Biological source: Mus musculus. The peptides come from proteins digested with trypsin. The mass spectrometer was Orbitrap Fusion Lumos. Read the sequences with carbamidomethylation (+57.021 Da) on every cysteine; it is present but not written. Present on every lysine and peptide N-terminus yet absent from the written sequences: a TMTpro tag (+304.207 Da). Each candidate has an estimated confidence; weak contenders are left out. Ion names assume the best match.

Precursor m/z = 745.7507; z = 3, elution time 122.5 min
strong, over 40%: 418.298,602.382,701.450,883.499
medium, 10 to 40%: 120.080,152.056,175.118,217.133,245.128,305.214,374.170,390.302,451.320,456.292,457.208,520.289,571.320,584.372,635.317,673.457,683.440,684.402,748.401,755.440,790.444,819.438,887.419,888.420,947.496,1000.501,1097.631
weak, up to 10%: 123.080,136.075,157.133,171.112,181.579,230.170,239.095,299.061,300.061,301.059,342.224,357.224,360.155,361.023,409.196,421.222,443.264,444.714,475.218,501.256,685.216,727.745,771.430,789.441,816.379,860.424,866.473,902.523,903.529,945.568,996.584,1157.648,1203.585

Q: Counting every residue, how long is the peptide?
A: 17 amino acid residues.

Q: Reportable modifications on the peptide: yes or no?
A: Yes, the peptide bears oxidation on M16.

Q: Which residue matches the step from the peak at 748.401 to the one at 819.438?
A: Difference 71.037, in line with alanine (A) (residue mass 71.037).

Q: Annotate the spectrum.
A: 175.118 (y1) | 421.222 (y3) | 520.289 (y4) | 635.317 (y5) | 748.401 (y6) | 819.438 (y7) | 947.496 (y8) | 418.298 (b1) | 602.382 (b3) | 701.450 (b4) | 945.568 (b6) | 357.224 (y3-64) | 456.292 (y4-64) | 571.320 (y5-64) | 684.402 (y6-64) | 755.440 (y7-64) | 883.499 (y8-64) | 996.584 (y9-64) | 1097.631 (y10-64) | 584.372 (b3-18) | 683.440 (b4-18) | 1157.648 (b8-18) | 390.302 (a1) | 673.457 (a4) | 217.133 (internal PF-28) | 245.128 (internal PF) | 374.170 (internal PFE) | 475.218 (internal PFET) | 120.080 (F immonium) | 305.214 (whole tag)

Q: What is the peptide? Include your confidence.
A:
- LPSVPFETIQALDVVM(ox)R, very strong